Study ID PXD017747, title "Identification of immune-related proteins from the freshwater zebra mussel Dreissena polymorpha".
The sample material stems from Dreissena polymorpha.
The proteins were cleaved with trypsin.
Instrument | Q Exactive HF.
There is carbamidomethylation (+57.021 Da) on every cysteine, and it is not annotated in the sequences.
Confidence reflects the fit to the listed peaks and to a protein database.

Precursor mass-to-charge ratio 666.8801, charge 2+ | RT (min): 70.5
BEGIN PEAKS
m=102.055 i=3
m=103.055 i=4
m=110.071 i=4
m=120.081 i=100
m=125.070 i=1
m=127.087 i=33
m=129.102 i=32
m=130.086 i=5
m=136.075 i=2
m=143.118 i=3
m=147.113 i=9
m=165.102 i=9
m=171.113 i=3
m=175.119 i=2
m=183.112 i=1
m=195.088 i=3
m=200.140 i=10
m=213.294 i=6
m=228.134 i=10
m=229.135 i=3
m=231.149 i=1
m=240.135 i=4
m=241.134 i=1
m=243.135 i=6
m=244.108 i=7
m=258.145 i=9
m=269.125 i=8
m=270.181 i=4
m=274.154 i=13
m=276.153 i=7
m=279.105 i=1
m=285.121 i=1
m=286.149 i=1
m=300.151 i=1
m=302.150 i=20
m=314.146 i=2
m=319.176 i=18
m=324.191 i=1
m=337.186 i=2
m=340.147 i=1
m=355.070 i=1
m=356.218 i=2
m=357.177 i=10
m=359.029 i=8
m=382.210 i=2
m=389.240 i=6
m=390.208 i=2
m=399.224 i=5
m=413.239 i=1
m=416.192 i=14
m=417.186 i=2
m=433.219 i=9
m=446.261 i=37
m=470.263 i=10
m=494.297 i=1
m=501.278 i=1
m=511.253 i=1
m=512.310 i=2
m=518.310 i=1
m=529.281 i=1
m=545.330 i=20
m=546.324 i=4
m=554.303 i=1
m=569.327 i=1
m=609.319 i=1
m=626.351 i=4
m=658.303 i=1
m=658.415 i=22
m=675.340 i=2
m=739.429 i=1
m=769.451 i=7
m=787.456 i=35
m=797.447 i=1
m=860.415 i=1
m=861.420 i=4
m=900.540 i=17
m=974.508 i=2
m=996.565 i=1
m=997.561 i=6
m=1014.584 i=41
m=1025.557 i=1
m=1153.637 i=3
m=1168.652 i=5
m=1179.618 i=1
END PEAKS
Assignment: FK(carb)NIELVGLEK
Match confidence: strong, 90%
Elemental formula: C61H101N15O18 | Calculated monoisotopic mass: 1331.7449 Da | Precursor mass error: +0.6 ppm | Share of listed intensity explained: 74% | Cleavages seen: 9 of 10 | Protein: Vitellogenin domain-containing protein (DPMN_192633, A0A9D4BFA6) | Taxon: Dreissena polymorpha
Peak annotations:
147.11: y1
276.15: y2
389.24: y3
446.26: y4
545.33: y5
658.42: y6
787.46: y7
900.54: y8
1014.58: y9
319.18: b2
433.22: b3
675.34: b5
129.10: y1-H2O
130.09: y1-NH3
258.15: y2-H2O
769.45: y7-H2O
996.57: y9-H2O
997.56: y9-NH3
302.15: b2-NH3
416.19: b3-NH3
529.28: b4-NH3
143.12: int. GL-CO
171.11: int. GL
200.14: int. NI-CO
228.13: int. NI
243.14: int. IE
270.18: int. LVG
286.15: int. K(carb)N
356.22: int. IEL
357.18: int. NIE
399.22: int. ELVG
470.26: int. NIEL
102.06: E immonium
120.08: F immonium